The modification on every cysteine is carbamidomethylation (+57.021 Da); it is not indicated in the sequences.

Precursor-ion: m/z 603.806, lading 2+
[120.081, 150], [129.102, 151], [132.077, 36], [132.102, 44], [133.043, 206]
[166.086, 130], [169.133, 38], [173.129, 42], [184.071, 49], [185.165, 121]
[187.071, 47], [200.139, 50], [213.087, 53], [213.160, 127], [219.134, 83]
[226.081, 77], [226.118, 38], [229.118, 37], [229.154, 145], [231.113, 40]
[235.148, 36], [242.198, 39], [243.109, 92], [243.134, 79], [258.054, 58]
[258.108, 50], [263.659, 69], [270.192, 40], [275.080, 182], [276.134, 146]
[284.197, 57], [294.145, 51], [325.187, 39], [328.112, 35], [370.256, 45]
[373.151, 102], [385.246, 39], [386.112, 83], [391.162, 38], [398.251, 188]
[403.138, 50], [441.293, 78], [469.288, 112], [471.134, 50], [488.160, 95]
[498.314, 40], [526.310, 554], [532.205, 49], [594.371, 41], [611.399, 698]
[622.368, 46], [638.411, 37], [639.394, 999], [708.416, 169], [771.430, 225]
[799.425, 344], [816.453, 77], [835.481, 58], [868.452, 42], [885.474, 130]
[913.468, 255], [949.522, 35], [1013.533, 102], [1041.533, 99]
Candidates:
#1 RIQAGICNQF | confident
Modifications: only the fixed ones | Matched intensity: 68% | Bond coverage: 8 of 9 | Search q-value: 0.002 | Observed mass: 1205.597 Da | Order not shown by the fragments: R1-I2
Peaks accounted for: 639.39 is b6, 611.40 is a6, 526.31 is b5, 799.43 is b7, 913.47 is b8, 771.43 is a7, 133.04 is imm C(cam), 398.25 is b3, 275.08 is internal CN, 120.08 is imm F, 276.13 is y2-H2O, 166.09 is y1, 885.47 is a8, 469.29 is b4, 1013.53 is a9, 1041.53 is b9, 243.11 is internal NQ, 441.29 is a4, 263.66 is b5++, 294.15 is y2, 403.14 is internal CNQ, 622.37 is b6-NH3, 370.26 is a3, 270.19 is b2, 498.31 is a5, 242.20 is a2, 391.16 is y3-NH3

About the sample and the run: Material from Caenorhabditis elegans was analysed. Conditions of this sample: strain: syp-4::ha(ie29); gfp::cosa-1(meIs8); genotype: HA-tagged SYP-4, GFP-tagged COSA-1; material: meiotic nuclei from germline; time: young adult (48 hours after L1); medium: peptone-enriched nematode growth medium with E. coli OP50; treatment: bait: anti-HA antibody (SYP-4::HA); extract: anti-HA immunoprecipitation, in-gel digestion. The sample was digested using chymotrypsin.